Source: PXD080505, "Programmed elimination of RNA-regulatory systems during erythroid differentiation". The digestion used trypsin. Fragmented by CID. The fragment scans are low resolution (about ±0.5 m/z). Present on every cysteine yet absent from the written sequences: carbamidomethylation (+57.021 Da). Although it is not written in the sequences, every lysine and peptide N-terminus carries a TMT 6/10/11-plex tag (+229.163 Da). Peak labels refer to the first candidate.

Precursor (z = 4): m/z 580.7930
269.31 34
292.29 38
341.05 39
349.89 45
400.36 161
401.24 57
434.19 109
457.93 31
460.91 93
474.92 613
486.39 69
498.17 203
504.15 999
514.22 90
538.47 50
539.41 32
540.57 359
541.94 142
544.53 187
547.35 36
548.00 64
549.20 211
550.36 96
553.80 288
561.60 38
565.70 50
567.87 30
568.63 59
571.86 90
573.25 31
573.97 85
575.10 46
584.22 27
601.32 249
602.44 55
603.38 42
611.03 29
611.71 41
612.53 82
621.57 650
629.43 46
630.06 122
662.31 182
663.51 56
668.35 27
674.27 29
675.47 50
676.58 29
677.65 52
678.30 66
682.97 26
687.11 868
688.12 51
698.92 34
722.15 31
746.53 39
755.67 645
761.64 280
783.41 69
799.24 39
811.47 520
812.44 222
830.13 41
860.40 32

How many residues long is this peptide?
19 amino acid residues.

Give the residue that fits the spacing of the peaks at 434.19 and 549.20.
Measured gap 115.01 versus residue mass 115.03: a match to aspartate (D).

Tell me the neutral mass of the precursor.
Mass (neutral) 2319.143 Da, computed as (m/z − 1.00728) × 4.

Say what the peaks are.
y_6++ (400.36) | y_3 (434.19) | b_7++ (474.92) | y_13+++ (504.15) | b_3 (514.22) | b_8++ (540.57) | y_14+++ or y_9-NH3++ (541.94) | y_4 (549.20) | b_14+++ (553.80) | y_15+++ (573.97) | b_4 (601.32) | b_4 M+1 (602.44) | y_11++ (621.57) | y_5 (662.31) | y_5 M+1 (663.51) | b_11++ (675.47) | y_12++ (687.11) | y_13++ (755.67) | b_13++ (761.64) | b_6 (811.47) | b_6 M+1 (812.44) | y_15++ (860.40)

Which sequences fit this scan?
NGLSPIHMAAQGDHLDCVR [high, 99%]

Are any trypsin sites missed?
None were missed.